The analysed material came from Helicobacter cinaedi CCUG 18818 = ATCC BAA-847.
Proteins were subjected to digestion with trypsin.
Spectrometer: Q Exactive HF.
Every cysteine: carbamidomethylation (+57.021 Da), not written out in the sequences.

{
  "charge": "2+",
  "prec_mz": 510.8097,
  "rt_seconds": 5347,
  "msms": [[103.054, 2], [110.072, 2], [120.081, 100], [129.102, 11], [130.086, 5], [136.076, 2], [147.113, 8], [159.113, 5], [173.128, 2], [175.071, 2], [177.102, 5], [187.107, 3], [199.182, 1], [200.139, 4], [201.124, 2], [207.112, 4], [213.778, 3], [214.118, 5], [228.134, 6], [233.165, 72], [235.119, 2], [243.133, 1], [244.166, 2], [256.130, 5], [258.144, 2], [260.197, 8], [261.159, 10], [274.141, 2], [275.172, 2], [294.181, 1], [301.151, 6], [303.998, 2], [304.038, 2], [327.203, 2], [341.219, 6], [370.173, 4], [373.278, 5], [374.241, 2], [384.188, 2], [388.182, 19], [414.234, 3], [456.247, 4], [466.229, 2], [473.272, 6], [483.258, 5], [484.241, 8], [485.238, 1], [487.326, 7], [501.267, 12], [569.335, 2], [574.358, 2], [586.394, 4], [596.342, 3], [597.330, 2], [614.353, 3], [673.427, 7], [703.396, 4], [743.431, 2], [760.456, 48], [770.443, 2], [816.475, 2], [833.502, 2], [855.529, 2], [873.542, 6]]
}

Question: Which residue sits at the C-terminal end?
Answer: The residue is lysine (K).

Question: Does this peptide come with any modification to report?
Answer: The answer is no.

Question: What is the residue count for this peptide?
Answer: The peptide is 9 residues long.

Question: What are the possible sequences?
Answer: FLSSVNILK
ID confidence: 0.99

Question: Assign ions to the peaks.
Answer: 120.08 is imm(F); 233.17 is a2; 760.46 is y7; 388.18 is SSVN internal; 129.10 is y1-H2O; 261.16 is b2; 260.20 is y2; 147.11 is y1; 487.33 is y4; 673.43 is y6; 873.54 is y8; 301.15 is SVN internal; 228.13 is NI internal; 341.22 is NIL internal; 373.28 is y3; 159.11 is SV-CO internal; 130.09 is y1-NH3; 256.13 is SSV-H2O internal; 214.12 is VN internal; 586.39 is y5; 200.14 is NI-CO internal; 187.11 is SV internal; 414.23 is SVNI internal; 201.12 is LS internal; 244.17 is y4 2+; 327.20 is VNI internal; 855.53 is y8-H2O; 173.13 is LS-CO internal; 743.43 is y7-NH3; 274.14 is SSV internal; 175.07 is SS internal

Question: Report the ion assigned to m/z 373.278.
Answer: m/z 373.278 represents y3, namely the last 3 residues (ILK), charge 1+.

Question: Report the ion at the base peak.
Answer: That's imm(F) at m/z 120.081, in other words the immonium ion of phenylalanine.

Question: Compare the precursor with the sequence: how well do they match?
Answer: Since the calculated m/z is 510.8080, the error works out to +3.2 ppm.